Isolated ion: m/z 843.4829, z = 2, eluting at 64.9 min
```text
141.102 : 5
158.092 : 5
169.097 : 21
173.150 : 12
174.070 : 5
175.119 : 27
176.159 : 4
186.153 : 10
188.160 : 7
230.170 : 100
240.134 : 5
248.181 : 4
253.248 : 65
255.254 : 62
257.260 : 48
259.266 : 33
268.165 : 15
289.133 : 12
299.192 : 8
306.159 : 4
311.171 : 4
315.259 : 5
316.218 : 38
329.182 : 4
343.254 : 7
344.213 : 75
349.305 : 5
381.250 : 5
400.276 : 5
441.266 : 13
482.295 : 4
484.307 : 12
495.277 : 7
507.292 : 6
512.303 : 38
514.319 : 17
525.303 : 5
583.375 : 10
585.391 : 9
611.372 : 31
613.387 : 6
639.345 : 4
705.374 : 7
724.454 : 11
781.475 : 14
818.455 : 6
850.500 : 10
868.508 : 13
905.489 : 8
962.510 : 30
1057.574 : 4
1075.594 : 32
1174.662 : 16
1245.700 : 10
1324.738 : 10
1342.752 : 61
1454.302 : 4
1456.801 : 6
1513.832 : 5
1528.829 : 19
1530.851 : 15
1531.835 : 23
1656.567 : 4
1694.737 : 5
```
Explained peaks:
y1 175.119
y2 306.159
y7 705.374
y8 818.455
y9 905.489
y10 962.510
y11 1075.594
y12 1174.662
y13 1245.700
y14 1342.752
b1 344.213
b2 441.266
b3 512.303
b4 611.372
b5 724.454
b6 781.475
b7 868.508
y1-NH3 158.092
y2-NH3 289.133
y11-H2O 1057.574
y14-H2O 1324.738
b3-NH3 495.277
b7-H2O 850.500
a1 316.218
a3 484.307
a4 583.375
int PA-CO 141.102
int PA 169.097
int PAV 268.165
int GSIA 329.182
int PAVL 381.250
int PAVLGS 525.303
whole tag 230.170
Top candidate: [+229.1629]-NPAVLGSIAGSAIMR
Estimated confidence: 0.99
Mods: a TMT 6/10/11-plex tag on the N-terminus
Formula: C70[13C]4H129N20[15N]O21S
Calculated mass: 1684.9497 Da
Explained intensity: 61%
Backbone bonds with an ion: 10 of 14
From protein: ATP-dependent (S)-NAD(P)H-hydrate dehydratase (KIW84_014939, A0A9D5H090)
Taxon: Pisum sativum
Neutral mass: 1684.951 Da
Order not shown by the fragments: A9-I13

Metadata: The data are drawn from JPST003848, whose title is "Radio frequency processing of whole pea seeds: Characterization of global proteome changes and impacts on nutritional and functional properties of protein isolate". Material from Lathyrus oleraceus subsp. oleraceus was analysed. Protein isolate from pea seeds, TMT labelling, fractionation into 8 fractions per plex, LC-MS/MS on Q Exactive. Sample details: material: seed protein isolate. Digestion protease: trypsin. The measurements were made on Q Exactive.